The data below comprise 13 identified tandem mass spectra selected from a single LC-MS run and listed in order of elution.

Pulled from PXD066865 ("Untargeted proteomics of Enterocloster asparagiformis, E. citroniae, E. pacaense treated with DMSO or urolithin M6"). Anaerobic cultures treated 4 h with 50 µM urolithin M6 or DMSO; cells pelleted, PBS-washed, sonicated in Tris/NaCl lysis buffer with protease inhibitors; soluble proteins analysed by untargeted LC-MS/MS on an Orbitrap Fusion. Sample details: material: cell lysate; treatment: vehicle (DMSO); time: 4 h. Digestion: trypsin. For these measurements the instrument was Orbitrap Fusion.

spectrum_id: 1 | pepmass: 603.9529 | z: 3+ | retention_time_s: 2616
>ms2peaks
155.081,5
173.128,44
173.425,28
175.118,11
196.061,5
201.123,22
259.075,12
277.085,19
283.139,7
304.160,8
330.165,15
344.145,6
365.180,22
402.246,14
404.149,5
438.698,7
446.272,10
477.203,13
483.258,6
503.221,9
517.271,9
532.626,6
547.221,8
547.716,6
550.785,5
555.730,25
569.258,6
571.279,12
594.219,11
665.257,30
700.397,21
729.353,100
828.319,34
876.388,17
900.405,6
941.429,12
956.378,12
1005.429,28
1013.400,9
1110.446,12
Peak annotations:
175.12,y1
304.16,y2
594.22,y4
665.26,y5
828.32,y6
956.38,y7
1013.40,y8
1110.45,y9
555.73,y9^2
700.40,b6
547.22,y9-17^2
483.26,b9-17^2
283.14,int QPG
What it could be:
* KKDLSQPGQYAC[+58.0055]EER (90%)
Neutral mass: 1808.837 Da

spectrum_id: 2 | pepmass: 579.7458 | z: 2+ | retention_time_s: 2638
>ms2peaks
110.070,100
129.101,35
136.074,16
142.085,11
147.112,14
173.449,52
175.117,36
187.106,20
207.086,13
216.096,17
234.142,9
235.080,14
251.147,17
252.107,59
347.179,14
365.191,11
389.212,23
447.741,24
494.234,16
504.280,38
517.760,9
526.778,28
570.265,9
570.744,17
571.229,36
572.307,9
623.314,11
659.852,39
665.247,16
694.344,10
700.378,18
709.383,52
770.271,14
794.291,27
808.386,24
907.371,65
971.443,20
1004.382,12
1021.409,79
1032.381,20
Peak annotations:
175.12,y1
389.21,y3
665.25,y5
794.29,y6
907.37,y7
1021.41,y8
252.11,b2
365.19,b3
494.23,b4
770.27,b6
1004.38,y8-17
235.08,b2-17
347.18,b3-18
570.74,precursor-18^2
571.23,precursor-17^2
110.07,H immonium
What it could be:
* HNLEC[+58.0055]DVDR (90%)
Neutral mass: 1157.477 Da

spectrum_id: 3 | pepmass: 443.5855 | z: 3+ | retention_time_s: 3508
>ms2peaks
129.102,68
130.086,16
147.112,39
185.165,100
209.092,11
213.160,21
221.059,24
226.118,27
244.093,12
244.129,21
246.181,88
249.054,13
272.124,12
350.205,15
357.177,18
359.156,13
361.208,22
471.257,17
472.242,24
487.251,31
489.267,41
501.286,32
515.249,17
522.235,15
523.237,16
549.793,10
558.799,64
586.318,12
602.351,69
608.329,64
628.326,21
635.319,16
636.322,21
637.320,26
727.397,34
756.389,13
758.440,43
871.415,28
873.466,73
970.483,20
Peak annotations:
147.11,y1
246.18,y2
361.21,y3
489.27,y4
602.35,y5
758.44,y7
873.47,y8
501.29,y9^2
558.80,y10^2
608.33,y11^2
213.16,b2
628.33,b6
727.40,b7
129.10,y1-18
130.09,y1-17
471.26,y4-18
472.24,y4-17
549.79,y10-18^2
185.17,a2
244.09,int QD
244.13,int DK
272.12,int DGV
357.18,int IQD
359.16,int DKD
What it could be:
* LVDKDGVIQDVK (99%)
Precursor error: -0.0 ppm
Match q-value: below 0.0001
Neutral mass: 1327.735 Da

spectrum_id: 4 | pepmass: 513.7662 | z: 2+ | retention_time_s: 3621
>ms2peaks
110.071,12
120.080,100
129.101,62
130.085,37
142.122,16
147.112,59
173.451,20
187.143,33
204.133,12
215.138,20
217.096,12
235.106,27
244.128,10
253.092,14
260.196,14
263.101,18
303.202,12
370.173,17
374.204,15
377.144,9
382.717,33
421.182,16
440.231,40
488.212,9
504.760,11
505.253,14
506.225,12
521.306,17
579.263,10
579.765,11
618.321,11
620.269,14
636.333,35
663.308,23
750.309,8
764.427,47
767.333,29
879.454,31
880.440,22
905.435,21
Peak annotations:
147.11,y1
260.20,y2
521.31,y4
636.33,y5
764.43,y6
382.72,y6^2
879.45,y7
440.23,y7^2
263.10,b2
506.23,b4
620.27,b5
767.33,b6
129.10,y1-18
130.09,y1-17
618.32,y5-18
374.20,y6-17^2
488.21,b4-18
750.31,b6-17
235.11,a2
504.76,precursor-18^2
505.25,precursor-17^2
244.13,int DK
377.14,int DNF
120.08,F immonium
What it could be:
* FDKDNFIK (99%)
Precursor error: -0.3 ppm
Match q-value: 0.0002
Neutral mass: 1025.518 Da

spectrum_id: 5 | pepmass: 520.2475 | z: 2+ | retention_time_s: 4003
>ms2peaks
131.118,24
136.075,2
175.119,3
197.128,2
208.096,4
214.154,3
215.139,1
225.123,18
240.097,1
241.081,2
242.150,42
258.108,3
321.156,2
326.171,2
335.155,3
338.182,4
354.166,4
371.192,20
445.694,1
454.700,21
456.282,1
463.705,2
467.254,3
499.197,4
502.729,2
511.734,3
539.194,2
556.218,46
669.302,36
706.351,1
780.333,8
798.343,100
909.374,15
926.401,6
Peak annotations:
175.12,y1
338.18,y2
499.20,y3
556.22,y4
669.30,y5
335.16,y5^2
798.34,y6
926.40,y7
463.71,y7^2
242.15,b2
371.19,b3
321.16,y2-17
539.19,y4-17
780.33,y6-18
909.37,y7-17
454.70,y7-18^2
225.12,b2-17
354.17,b3-17
467.25,b4-17
214.15,a2
511.73,precursor-17^2
240.10,int QE-18
258.11,int QE
136.08,Y immonium
What it could be:
* LQEIGC[+58.0055]YR (90%)
Neutral mass: 1038.480 Da

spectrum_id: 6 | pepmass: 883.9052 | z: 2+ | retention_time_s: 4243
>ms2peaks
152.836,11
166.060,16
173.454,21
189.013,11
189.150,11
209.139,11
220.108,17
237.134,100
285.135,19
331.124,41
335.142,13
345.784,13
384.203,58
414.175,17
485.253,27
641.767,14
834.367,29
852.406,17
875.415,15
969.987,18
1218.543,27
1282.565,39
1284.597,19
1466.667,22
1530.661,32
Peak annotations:
1282.57,y11
1530.66,y13
834.37,y14^2
237.13,b2
384.20,b3
485.25,b4
209.14,a2
285.14,int HF
What it could be:
* VHFTPM(+15.99)EANAEETFK (90%)
Precursor error: -1.3 ppm
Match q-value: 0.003
Neutral mass: 1765.796 Da

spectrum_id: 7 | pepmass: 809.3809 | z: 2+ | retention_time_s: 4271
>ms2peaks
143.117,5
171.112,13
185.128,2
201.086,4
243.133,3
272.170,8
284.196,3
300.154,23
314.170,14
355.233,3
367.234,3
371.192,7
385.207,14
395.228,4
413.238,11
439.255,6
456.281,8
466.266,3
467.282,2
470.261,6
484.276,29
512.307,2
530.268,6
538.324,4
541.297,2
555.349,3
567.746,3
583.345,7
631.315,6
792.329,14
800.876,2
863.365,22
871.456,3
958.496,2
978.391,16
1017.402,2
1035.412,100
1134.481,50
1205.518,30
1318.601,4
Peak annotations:
272.17,y2
530.27,y5
631.32,y6
792.33,y7
863.37,y8
978.39,y9
1035.41,y10
1134.48,y11
567.75,y11^2
1205.52,y12
1318.60,y13
171.11,b2
300.15,b3
413.24,b4
484.28,b5
583.35,b6
1017.40,y10-18
395.23,b4-18
466.27,b5-18
143.12,a2
456.28,a5
555.35,a6
185.13,int LA
201.09,int AE
243.13,int EL
284.20,int LAV
314.17,int AEL
385.21,int AELA
What it could be:
* VAELAVGDAC[+58.0055]TGSNPR (90%)
Neutral mass: 1616.747 Da

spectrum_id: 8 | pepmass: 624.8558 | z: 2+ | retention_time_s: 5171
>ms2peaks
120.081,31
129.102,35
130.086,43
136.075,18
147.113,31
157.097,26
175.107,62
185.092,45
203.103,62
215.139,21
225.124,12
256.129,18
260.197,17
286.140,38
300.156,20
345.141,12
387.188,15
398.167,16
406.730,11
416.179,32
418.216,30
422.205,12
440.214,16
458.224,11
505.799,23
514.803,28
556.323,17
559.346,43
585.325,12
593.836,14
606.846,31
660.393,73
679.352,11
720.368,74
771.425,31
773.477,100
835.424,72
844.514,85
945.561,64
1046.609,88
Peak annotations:
147.11,y1
260.20,y2
559.35,y5
660.39,y6
773.48,y7
844.51,y8
945.56,y9
1046.61,y10
203.10,b2
129.10,y1-18
130.09,y1-17
514.80,y10-18^2
185.09,b2-18
286.14,b3-18
387.19,b4-18
458.22,b5-18
175.11,a2
215.14,int LT
300.16,int GEI
What it could be:
* TTTTALTGEILK (99%)
Precursor error: -0.2 ppm
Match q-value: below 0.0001
Neutral mass: 1247.697 Da

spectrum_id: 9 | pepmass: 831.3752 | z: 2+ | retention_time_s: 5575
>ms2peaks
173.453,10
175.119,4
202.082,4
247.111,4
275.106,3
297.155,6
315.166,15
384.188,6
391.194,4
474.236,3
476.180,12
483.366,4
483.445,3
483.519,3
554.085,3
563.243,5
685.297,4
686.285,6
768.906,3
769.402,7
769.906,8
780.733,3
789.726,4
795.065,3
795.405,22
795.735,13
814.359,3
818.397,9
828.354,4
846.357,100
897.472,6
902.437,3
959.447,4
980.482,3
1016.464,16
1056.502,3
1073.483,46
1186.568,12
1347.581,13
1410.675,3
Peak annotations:
175.12,y1
391.19,y3
563.24,y5
846.36,y8
959.45,y9
1016.46,y10
1073.48,y11
1186.57,y12
1347.58,y13
202.08,b2
315.17,b3
476.18,b4
828.35,y8-18
297.16,b3-18
685.30,b7-18
686.29,b7-17
247.11,int LC[+58.0055]-28
275.11,int LC[+58.0055]
What it could be:
* NSLC[+58.0055]IGGIPGEGDESR (90%)
Neutral mass: 1660.736 Da

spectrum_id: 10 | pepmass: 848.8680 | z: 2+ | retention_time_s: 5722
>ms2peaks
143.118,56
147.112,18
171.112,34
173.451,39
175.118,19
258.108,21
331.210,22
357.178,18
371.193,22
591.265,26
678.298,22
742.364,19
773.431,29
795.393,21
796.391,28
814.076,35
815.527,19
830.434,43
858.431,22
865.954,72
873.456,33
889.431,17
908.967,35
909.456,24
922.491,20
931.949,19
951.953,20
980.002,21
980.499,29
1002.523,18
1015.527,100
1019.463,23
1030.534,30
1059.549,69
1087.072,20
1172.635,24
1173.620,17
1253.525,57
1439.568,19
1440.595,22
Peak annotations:
147.11,y1
591.27,y4
678.30,y5
1253.53,y9
1439.57,y11
1019.46,b8
What it could be:
* KEGEPYWESPWC[+58.0055]K (90%)
Neutral mass: 1695.721 Da

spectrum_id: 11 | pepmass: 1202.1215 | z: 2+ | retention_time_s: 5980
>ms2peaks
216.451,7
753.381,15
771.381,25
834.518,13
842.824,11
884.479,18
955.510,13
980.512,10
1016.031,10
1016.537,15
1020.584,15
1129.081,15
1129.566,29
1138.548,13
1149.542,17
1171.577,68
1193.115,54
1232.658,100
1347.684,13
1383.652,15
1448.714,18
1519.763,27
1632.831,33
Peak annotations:
834.52,y7
1020.58,y9
1232.66,y11
1347.68,y12
1448.71,y13
1519.76,y14
1632.83,y15
980.51,y18^2
1016.03,y19^2
771.38,b7
884.48,b8
955.51,b9
1171.58,b11
1383.65,b13
1129.08,b21^2
753.38,b7-18
1193.12,precursor-18^2
1016.54,y19^2 isotope
What it could be:
* EKDADLVLATDPDADRLGVYVK (90%)
Precursor error: -1.9 ppm
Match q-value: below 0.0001
Neutral mass: 2402.228 Da

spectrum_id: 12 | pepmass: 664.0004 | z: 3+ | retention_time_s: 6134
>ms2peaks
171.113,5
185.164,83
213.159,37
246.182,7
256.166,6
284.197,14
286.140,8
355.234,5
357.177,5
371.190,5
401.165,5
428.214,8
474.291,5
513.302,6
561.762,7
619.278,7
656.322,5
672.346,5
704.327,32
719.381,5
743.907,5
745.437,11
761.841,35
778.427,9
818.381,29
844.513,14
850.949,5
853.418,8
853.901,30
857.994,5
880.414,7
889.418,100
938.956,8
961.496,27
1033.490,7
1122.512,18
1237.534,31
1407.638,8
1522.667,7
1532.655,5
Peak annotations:
246.18,y2
474.29,y4
961.50,y8
1122.51,y9
561.76,y9^2
1237.53,y10
619.28,y10^2
1407.64,y12
704.33,y12^2
1522.67,y13
761.84,y13^2
818.38,y14^2
853.90,y15^2
889.42,y16^2
938.96,y17^2
213.16,b2
284.20,b3
355.23,b4
880.41,y16-18^2
185.16,a2
171.11,int VA
256.17,int AAL
286.14,int LDG
357.18,int ALDG
371.19,int AALD
401.17,int DGID
What it could be:
* LVAALDGIDC[+58.0055]PTC[+58.0055]KDIVK (90%)
Neutral mass: 1988.979 Da

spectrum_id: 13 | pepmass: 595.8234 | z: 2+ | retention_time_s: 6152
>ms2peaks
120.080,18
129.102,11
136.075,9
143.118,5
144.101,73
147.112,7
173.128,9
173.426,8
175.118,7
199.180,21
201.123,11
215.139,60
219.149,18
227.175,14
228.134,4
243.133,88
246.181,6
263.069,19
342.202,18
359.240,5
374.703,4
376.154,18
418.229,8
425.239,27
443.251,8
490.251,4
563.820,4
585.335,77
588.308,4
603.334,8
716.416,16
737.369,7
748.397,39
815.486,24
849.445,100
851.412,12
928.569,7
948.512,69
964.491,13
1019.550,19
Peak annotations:
147.11,y1
246.18,y2
490.25,y4
603.33,y5
716.42,y6
815.49,y7
928.57,y8
263.07,b2
376.15,b3
588.31,b5
129.10,y1-18
563.82,precursor-64^2
What it could be:
* M(+15.99)DIVLLEDVK (99%)
Precursor error: +4.9 ppm
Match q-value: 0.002
Neutral mass: 1189.632 Da